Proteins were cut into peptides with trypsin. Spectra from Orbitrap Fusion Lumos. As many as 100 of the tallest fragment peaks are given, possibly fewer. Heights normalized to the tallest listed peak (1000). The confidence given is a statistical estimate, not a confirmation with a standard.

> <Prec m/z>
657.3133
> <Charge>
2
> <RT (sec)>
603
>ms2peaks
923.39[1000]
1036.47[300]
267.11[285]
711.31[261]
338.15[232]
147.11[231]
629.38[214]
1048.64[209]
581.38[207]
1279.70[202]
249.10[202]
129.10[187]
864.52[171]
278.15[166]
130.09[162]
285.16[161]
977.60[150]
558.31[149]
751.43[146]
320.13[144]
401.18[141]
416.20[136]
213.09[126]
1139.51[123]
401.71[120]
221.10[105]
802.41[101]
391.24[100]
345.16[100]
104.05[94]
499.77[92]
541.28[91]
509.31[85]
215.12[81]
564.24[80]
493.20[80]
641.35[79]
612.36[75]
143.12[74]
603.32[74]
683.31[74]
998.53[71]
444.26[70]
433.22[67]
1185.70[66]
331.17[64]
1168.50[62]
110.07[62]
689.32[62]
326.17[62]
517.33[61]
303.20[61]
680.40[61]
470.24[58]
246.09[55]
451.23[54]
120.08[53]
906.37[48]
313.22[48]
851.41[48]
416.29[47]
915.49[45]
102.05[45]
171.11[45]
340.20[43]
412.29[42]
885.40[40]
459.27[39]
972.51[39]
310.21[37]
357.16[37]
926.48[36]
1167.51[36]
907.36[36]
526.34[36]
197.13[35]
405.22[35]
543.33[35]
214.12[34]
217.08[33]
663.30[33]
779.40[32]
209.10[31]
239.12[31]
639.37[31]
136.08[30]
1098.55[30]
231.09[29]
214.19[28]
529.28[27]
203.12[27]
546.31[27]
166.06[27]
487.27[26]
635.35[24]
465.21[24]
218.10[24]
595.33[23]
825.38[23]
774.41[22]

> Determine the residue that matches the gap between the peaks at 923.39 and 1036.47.
Difference 113.08, in line with leucine or isoleucine (L/I) (residue mass 113.08).

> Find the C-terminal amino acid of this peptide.
Lysine (K).

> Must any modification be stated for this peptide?
Nope.

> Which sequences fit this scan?
- REDYFPDLMK (99%)

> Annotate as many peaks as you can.
147.11 (y1) | 278.15 (y2) | 391.24 (y3) | 603.32 (y5) | 401.18 (b3) | 564.24 (b4) | 711.31 (b5) | 923.39 (b7) | 1036.47 (b8) | 1167.51 (b9) | 129.10 (y1-H2O) | 130.09 (y1-NH3) | 1139.51 (y9-H2O) | 906.37 (b7-NH3) | 683.31 (a5) | 326.17 (int. PDL) | 102.05 (imm. E) | 104.05 (imm. M) | 120.08 (imm. F) | 136.08 (imm. Y)

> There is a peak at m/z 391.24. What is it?
Ion: y3. m/z: 391.24. Corresponds to the last 3 residues (LMK), charge 1+.

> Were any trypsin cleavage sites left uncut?
Number missed: 1, directly after R1.

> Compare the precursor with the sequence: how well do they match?
The error is -0.1 ppm relative to the theoretical m/z of 657.3134.

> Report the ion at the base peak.
mz=923.39; ion=b7; description=the first 7 residues (REDYFPD), charge 1+